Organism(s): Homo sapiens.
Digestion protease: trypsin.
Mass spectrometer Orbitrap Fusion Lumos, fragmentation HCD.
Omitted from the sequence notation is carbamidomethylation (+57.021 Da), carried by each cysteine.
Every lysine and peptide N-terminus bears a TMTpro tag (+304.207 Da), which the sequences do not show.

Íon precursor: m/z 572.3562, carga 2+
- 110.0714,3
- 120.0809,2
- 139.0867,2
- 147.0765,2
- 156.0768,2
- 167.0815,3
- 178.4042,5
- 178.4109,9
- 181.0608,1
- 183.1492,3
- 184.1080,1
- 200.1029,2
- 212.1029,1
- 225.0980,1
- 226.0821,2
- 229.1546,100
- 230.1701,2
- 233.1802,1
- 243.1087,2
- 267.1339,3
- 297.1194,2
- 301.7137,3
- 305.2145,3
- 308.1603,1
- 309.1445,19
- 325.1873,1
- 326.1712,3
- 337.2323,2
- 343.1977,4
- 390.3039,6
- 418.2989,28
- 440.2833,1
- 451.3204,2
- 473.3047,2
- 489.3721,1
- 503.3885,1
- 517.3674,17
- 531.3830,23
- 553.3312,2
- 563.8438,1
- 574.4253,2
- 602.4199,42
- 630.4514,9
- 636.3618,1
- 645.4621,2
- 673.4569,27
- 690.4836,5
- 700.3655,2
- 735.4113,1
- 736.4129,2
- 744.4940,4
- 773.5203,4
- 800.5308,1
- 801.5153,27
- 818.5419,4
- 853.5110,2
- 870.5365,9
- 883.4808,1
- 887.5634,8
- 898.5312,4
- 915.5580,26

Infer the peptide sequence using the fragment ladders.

Precursor at m/z 572.3562 and 2+, hence neutral mass 1142.698 Da.

b series, N-terminal residue first, counted from a proton (1.007):
b1 418.2989: +417.2916 = L/I with the terminal +304.21
b2 517.3674: +99.0685 = V
b3 630.4514: +113.0840 = L/I
b4 744.4940: +114.0426 = N
b5 801.5153: +57.0213 = G
b6 915.5580: +114.0427 = N
Mass difference, last b ion to MH+ minus H2O: 210.14 = a gap, perhaps L/I + P

The steps fix LVLNGN<210.14>, where a mass stands for residues that they leave open. Read L as L or I.

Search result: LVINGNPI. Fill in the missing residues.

210.14 Da is PI, whose residues add up to 210.137.
The peptide's calculated mass is 1142.698 Da.

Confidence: strong, 85%
Alternatives: LVLNGNPL	very weak, 10%
Fragment assignments (first sequence): y2 at 229.1546, b1 at 418.2989, b5 at 801.5153, b6 at 915.5580, b2 at 517.3674, b3 at 630.4514, a6 at 887.5634, a1 at 390.3039, b4 at 744.4940, b6-NH3 at 898.5312, y3 at 343.1977, a5 at 773.5203, intact tag at 305.2145, y3-NH3 at 326.1712, y3-H2O at 325.1873, internal-NP-CO at 184.1080, precursor-NH3^2 at 563.8438, a2 at 489.3721, internal-NP at 212.1029